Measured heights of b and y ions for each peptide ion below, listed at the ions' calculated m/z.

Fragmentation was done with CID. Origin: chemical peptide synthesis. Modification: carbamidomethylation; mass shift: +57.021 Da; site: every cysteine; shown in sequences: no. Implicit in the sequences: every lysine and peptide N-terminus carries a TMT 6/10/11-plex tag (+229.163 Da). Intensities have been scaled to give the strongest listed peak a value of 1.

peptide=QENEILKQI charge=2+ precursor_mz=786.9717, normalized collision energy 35
358.2288   0.230 b1
487.2714   0.170 b2
543.8397   0.070 y7++
601.3143   0.080 b3
617.4184   0.210 y3
657.3951   0.800 b7++
721.4244   0.990 b8++
730.3569   1.000 b4
843.5865   0.370 y5
956.5250   0.190 b6
972.6291   0.070 y6
1086.6720   0.210 y7
1215.7146   0.150 y8
1313.7830   0.010 b7

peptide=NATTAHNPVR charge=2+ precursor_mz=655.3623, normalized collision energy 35
274.1874   0.020 y2
311.6746   0.120 y5++
344.2131   0.500 b1
371.2401   0.420 y3
413.2245   0.210 b6++
415.2502   0.340 b2
448.2408   0.040 y8++
470.2459   0.810 b7++
485.2831   0.210 y4
516.2979   0.320 b3
518.7723   0.380 b8++
568.3065   0.370 b9++
617.3456   0.440 b4
622.3420   0.640 y5
688.3827   0.610 b5
693.3791   0.280 y6
794.4268   0.400 y7
825.4417   0.460 b6
895.4744   0.620 y8
939.4846   1.000 b7
966.5115   0.590 y9
1036.5374   0.060 b8
1135.6057   0.400 b9

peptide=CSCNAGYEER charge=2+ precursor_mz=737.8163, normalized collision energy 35
304.1616   0.650 y2
327.1481   0.020 y5++
362.6667   0.040 y6++
390.2009   0.210 b1
433.2041   0.080 y3
477.2329   0.040 b2
499.7035   0.040 y8++
596.2675   0.080 y4
637.2635   0.340 b3
653.2889   0.120 y5
724.3260   0.280 y6
751.3065   0.270 b4
822.3436   0.240 b5
838.3690   0.180 y7
879.3651   0.300 b6
998.3996   0.140 y8
1042.4283   0.280 b7
1085.4316   0.400 y9
1171.4709   1.000 b8
1300.5135   0.390 b9